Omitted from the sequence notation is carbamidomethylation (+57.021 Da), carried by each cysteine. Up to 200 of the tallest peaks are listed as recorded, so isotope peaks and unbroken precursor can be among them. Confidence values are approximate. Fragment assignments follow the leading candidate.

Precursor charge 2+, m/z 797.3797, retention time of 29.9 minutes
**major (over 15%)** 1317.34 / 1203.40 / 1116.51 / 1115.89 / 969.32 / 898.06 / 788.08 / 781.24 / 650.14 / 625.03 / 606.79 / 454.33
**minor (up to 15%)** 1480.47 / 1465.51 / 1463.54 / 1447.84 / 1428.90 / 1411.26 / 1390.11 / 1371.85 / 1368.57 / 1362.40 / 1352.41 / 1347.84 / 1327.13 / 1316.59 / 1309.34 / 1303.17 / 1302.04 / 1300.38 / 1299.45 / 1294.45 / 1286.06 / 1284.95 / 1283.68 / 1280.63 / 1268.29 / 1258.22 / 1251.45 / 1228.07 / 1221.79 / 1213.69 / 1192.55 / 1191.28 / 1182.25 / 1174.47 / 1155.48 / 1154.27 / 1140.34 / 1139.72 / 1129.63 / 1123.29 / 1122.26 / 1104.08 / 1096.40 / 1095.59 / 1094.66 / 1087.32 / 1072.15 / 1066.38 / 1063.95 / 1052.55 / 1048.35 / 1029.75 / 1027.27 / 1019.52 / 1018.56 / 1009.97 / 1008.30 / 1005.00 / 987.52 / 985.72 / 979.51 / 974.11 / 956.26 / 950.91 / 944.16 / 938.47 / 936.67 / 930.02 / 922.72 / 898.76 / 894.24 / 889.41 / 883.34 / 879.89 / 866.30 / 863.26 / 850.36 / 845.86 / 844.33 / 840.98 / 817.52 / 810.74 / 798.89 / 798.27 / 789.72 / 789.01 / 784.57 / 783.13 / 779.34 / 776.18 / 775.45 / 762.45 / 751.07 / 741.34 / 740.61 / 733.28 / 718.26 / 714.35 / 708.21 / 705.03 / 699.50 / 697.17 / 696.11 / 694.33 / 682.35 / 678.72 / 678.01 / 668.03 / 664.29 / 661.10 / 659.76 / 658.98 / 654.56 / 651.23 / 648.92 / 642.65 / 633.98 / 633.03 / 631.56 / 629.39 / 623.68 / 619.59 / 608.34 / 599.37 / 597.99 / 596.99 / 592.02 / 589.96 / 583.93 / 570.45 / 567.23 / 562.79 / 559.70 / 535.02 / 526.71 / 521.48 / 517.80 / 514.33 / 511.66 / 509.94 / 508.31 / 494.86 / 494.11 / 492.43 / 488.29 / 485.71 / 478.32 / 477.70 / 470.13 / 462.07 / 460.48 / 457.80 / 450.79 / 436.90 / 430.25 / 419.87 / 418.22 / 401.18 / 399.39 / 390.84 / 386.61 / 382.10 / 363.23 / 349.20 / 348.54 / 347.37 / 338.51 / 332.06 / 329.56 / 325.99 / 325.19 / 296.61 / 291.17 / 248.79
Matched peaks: y3 291.17 | y5 567.23 | y8 898.06 | y9 969.32 | y10 1116.51 | y11 1203.40 | y12 1317.34 | y13 1480.47 | b5 625.03 | b9 1027.27 | b10 1140.34 | y12-H2O 1299.45 | y12-H2O++ 650.14 | b10-H2O 1122.26 | a5 596.99 | a6 668.03 | y6 or b6 696.11 | prec-H2O++ 788.08
Match: IYNSFADSEIYSGK
Conf.: confident, 99%
Theoretical neutral mass: 1592.7359 Da | Precursor mass error: +5.6 ppm | From protein: Putative dehydrogenase (C8U37_11045, A0A2T5IJY0) | Position in protein: 231-244 | Taxon: Trichococcus patagoniensis

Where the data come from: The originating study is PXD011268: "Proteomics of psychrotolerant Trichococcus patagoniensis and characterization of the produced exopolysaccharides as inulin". The analysed material came from Trichococcus patagoniensis. Conditions of this sample: strain: DSM 18806T; material: cells; treatment: growth at 0 °C; extract: French press lysate, in-gel tryptic digest; fraction: gel slice c. The digesting enzyme was trypsin. Data were collected with CID fragmentation on LTQ Orbitrap. Fragments were measured at unit resolution, so match them within 0.5 m/z.